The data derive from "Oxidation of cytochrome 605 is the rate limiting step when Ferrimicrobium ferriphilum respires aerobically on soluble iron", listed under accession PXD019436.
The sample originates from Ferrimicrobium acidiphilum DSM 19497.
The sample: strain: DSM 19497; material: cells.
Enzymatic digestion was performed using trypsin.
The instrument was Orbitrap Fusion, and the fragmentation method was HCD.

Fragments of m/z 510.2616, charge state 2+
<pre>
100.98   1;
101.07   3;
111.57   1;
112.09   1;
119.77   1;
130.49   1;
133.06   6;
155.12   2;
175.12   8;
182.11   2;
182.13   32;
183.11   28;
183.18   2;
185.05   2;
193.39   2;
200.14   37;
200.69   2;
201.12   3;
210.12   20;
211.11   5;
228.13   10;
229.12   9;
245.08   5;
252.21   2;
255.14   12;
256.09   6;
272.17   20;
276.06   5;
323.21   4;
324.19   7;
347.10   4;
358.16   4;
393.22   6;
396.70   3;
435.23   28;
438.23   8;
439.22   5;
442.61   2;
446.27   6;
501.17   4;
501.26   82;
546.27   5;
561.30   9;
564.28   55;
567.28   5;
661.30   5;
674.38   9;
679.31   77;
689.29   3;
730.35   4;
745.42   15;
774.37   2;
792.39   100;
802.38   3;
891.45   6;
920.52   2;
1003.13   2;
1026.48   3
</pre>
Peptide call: QVLDEYPR (0.99)
Modified residues: none
Elemental formula: C45H70N12O15
Precursor error: +0.3 ppm
Matched intensity: 76%
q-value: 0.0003
From protein: 3-dehydroquinate synthase (aroB, A0A0D8FR81)
Protein positions: 353-360
Taxon: Ferrimicrobium acidiphilum
Assignments: 175.12: y1+, 272.17: y2+, 435.23: y3+, 564.28: y4+, 679.31: y5+, 792.39: y6+, 396.70: y6++, 891.45: y7+, 228.13: b2+, 255.14: y2-NH3+, 546.27: y4-H2O+, 661.30: y5-H2O+, 774.37: y6-H2O+, 210.12: b2-H2O+, 211.11: b2-NH3+, 323.21: b3-H2O+, 324.19: b3-NH3+, 438.23: b4-H2O+, 439.22: b4-NH3+, 567.28: b5-H2O+, 730.35: b6-H2O+, 101.07: a1+, 200.14: a2+, 501.26: prec-H2O++, 201.12: int. LD-CO, 229.12: int. LD, 245.08: int. DE, 358.16: int. LDE, 112.09: imm(R-NH3)